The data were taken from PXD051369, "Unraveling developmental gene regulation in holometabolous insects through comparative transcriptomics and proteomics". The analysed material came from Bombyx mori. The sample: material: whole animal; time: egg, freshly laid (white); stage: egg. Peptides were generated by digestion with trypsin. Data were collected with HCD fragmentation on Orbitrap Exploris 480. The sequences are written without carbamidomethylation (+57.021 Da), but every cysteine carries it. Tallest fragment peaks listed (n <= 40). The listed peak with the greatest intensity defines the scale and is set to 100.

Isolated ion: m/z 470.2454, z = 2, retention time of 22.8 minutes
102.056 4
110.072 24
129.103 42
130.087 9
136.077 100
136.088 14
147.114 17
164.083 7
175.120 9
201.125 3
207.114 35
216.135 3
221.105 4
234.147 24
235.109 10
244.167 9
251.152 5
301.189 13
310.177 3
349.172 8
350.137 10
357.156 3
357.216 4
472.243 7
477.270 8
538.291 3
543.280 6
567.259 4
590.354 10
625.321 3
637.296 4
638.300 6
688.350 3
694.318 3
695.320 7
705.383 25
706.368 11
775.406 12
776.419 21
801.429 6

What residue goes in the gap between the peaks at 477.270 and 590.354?
The spacing of 113.084 matches leucine or isoleucine (L/I), whose residue mass is 113.084.

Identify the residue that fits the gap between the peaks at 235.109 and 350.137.
A difference of 115.028 is observed; it matches aspartate (D), residue mass 115.027.

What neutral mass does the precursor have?
938.476 Da, obtained as 2 × (m/z − 1.00728).

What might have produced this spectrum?
YADLKDSK (high, 99%)

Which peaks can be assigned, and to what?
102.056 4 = unknown
110.072 24 = unknown
129.103 42 = y1-H2O
130.087 9 = y1-NH3
136.077 100 = imm. Y
136.088 14 = unknown
147.114 17 = y1
164.083 7 = unknown
175.120 9 = unknown
201.125 3 = unknown
207.114 35 = a2
216.135 3 = y2-H2O
221.105 4 = unknown
234.147 24 = y2
235.109 10 = b2
244.167 9 = unknown
251.152 5 = unknown
301.189 13 = unknown
310.177 3 = unknown
349.172 8 = y3
350.137 10 = b3
357.156 3 = unknown
357.216 4 = int DLK
472.243 7 = int DLKD
477.270 8 = y4
538.291 3 = unknown
543.280 6 = unknown
567.259 4 = unknown
590.354 10 = y5
625.321 3 = unknown
637.296 4 = unknown
638.300 6 = unknown
688.350 3 = y6-NH3
694.318 3 = unknown
695.320 7 = unknown
705.383 25 = y6
706.368 11 = unknown
775.406 12 = unknown
776.419 21 = y7
801.429 6 = unknown

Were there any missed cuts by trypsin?
Missed cleavage count: 1; located after K5.

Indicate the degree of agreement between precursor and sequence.
The error is +5.7 ppm relative to the theoretical m/z of 470.2427.

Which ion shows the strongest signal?
The ion at m/z 136.077 is imm. Y, corresponding to the immonium ion of tyrosine.

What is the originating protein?
DRBM domain-containing protein (100499495, A0A8R2C8X4), residues 265 to 272; it is shared, with other genes numbering 1.